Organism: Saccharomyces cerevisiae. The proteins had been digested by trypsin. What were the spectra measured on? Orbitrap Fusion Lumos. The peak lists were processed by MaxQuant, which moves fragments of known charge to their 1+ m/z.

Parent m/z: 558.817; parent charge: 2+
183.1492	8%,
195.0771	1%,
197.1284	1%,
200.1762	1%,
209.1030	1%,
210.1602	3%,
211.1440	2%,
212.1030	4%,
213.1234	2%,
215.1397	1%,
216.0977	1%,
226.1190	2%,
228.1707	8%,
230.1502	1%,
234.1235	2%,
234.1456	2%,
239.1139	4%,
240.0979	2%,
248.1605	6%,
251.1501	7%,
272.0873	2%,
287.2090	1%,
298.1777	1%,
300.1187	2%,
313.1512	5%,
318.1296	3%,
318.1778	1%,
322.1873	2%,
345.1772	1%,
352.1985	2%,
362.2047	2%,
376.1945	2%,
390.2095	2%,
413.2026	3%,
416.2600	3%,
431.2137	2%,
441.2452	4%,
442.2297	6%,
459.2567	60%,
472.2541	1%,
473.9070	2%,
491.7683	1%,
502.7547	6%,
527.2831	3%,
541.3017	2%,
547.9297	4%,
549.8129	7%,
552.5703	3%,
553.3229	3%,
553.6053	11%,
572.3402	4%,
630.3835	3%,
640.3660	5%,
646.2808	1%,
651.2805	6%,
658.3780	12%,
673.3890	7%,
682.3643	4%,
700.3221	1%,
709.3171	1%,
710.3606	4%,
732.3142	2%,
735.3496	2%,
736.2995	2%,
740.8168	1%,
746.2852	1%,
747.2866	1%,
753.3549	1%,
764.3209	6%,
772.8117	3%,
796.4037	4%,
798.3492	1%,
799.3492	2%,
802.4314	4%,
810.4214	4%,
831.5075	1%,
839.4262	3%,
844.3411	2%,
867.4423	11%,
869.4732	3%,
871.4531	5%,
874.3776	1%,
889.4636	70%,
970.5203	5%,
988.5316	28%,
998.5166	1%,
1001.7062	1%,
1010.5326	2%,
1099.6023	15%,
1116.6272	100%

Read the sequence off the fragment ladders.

The precursor's neutral mass is 1115.619 Da, given m/z 558.817 and charge 2+.

Reading the y ions from the C-terminus, with water plus a proton (19.018) as the start:
y2 248.1605: +229.1427 = a gap that fits K + T (order open)
y3 362.2047: +114.0442 = N
y4 459.2567: +97.0520 = P
y5 572.3402: +113.0835 = L/I
y6 673.3890: +101.0488 = T
y7 802.4314: +129.0424 = E
y8 889.4636: +87.0322 = S
y9 988.5316: +99.0680 = V
Spacing between the final y ion and MH+: 128.10 = K

b ions: N-terminus first, starting mass one proton (1.007):
b2 228.1707: +227.1634 = a gap that fits K + V (order open)
b ion 658.3780: +430.2073 = an open gap
b ion 869.4732: +211.0952 = a gap that fits N + P (order open)
b ion 970.5203: +101.0471 = T
Last b ion to MH+ minus water: 128.10 = K

Match: KVSETIPNTK, calculated mass 1115.619 Da. The ladders do not distinguish L from I.

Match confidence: 99%
Matched peaks:
ion	m/z
parent	1116.6272
y8	889.4636
y4	459.2567
y9	988.5316
b6	658.3780
b2	228.1707
y6	673.3890
parent-H2O++	549.8129
y4-NH3	442.2297
y2	248.1605
b6-H2O	640.3660
y8-H2O	871.4531
internal PNT	313.1512
b9	970.5203
y5	572.3402
y7	802.4314
y4-H2O	441.2452
internal PN	212.1030
b8	869.4732
b2-H2O	210.1602
a6	630.3835
internal SET	318.1296
b5-H2O	527.2831
y3	362.2047
internal SETI	431.2137
internal SET-H2O	300.1187
b2-NH3	211.1440
a2	200.1762
b3-NH3	298.1777
a3	287.2090
internal NT	216.0977
y2-H2O	230.1502
internal TI-H2O	197.1284
y3-NH3	345.1772
internal TI	215.1397